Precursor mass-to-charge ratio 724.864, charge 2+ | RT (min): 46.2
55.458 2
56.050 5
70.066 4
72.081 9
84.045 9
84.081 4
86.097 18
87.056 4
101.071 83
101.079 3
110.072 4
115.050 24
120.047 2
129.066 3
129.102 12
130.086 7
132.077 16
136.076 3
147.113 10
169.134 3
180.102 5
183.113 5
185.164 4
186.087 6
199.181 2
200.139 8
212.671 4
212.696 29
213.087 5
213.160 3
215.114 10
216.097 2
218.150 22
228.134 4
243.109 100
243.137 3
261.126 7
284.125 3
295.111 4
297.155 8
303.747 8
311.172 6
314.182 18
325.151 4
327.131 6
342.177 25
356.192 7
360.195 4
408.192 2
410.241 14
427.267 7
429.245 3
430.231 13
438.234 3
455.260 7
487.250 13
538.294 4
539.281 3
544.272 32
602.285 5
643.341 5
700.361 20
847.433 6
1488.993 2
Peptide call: GGQVLM[+15.9949]FGVGGPDAK
How sure: almost certain, 99%
Modified residues: oxidation on M6; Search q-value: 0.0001; Source protein: Threonine dehydrogenase or Mannitol dehydrogenase (Mdh) (FTRO_0013510, A0A3F3GZ18); Organism: Fructobacillus tropaeoli; Order not fixed by the main ion series: P12-D13
Ion assignments: P immonium = 70.066, V immonium = 72.081, Q-NH3 immonium = 84.045, K-NH3 immonium = 84.081, L/I immonium = 86.097, a2 = 87.056, Q immonium = 101.071, b2 = 115.050, y1-H2O = 129.102, y1-NH3 = 130.086, y1 = 147.113, internal VL-CO = 185.164, internal GQ = 186.087, y2-H2O = 200.139, internal PD = 213.087, internal VL = 213.160, a3 = 215.114, y2 = 218.150, internal QV = 228.134, b3 = 243.109, internal LM[+15.9949] = 261.126, internal PDA = 284.125, internal M[+15.9949]F = 295.111, internal VGGP = 311.172, a4 = 314.182, b4-NH3 = 325.151, internal GGPD = 327.131, b4 = 342.177, internal VLM[+15.9949] = 360.195, internal LM[+15.9949]F = 408.192, a5 = 427.267, y4 = 430.231, b5-NH3 = 438.234, b5 = 455.260, y5 = 487.250, b6-CH4SO = 538.294, y6 = 544.272, y7 = 643.341, y8 = 700.361, y9 = 847.433

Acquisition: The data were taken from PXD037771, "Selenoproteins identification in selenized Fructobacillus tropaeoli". Organism: Fructobacillus tropaeoli. Experimental condition: strain: CRL 2034; material: cell-free extract; medium: MRSf; time: 24 h growth; extract: size-exclusion chromatography selenium peak fraction, trypsin digest. Proteins were digested with trypsin. MS instrument: Q Exactive HF | fragmentation: HCD.